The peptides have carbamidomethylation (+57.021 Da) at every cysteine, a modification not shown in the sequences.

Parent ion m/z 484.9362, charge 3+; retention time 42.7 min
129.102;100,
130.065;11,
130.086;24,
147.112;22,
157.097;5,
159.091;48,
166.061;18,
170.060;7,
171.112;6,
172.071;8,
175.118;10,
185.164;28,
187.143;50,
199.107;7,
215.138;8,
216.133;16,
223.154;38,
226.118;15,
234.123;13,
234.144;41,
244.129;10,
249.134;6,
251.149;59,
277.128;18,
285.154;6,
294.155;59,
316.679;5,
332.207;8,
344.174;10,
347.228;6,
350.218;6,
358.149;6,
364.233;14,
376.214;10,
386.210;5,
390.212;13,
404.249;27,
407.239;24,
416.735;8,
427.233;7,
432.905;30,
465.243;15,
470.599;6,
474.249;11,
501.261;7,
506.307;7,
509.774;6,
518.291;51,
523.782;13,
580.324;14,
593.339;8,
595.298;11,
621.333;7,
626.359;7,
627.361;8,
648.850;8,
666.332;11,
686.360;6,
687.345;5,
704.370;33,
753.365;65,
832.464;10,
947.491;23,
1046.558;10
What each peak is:
a1	129.102
y1-NH3	130.086
y1	147.112
b1	157.097
imm W	159.091
internal GL	171.112
internal NG	172.071
y2-H2O	216.133
internal HL-CO	223.154
y2	234.144
internal DK	244.129
internal HL	251.149
internal NGL	285.154
b2	294.155
y6-NH3(2+)	344.174
y3	347.228
internal HLV	350.218
internal WNG	358.149
y4	404.249
b3	407.239
y7(2+)	416.735
y11(3+)	432.905
y8-H2O(2+)	465.243
y8(2+)	474.249
y5-NH3	501.261
b4	506.307
y5	518.291
y9(2+)	523.782
y10(2+)	580.324
a5	593.339
b5	621.333
y11(2+)	648.850
y6-H2O	686.360
y6-NH3	687.345
y6	704.370
y7	832.464
y8	947.491
y9	1046.558
Peptide candidates:
1. (+43.01)-IHLVDKWNGLSK, probability 99%
Mods: carbamylation on the N-terminus
Share of listed intensity explained: 68%
Species: Homo sapiens
Order not shown by the fragments: none

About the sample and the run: In terms of species, the sample is from Homo sapiens. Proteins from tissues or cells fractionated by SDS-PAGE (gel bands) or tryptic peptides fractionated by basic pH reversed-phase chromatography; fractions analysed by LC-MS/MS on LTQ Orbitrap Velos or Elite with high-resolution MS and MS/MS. Recorded for this sample: clinical group: histologically normal; time: fetal; material: testis; extract: basic reversed-phase peptide fractionation; method: basic reversed-phase fractionation, LTQ Orbitrap Elite; fraction: 21. The peptides result from digestion with trypsin. The fragments were produced by HCD.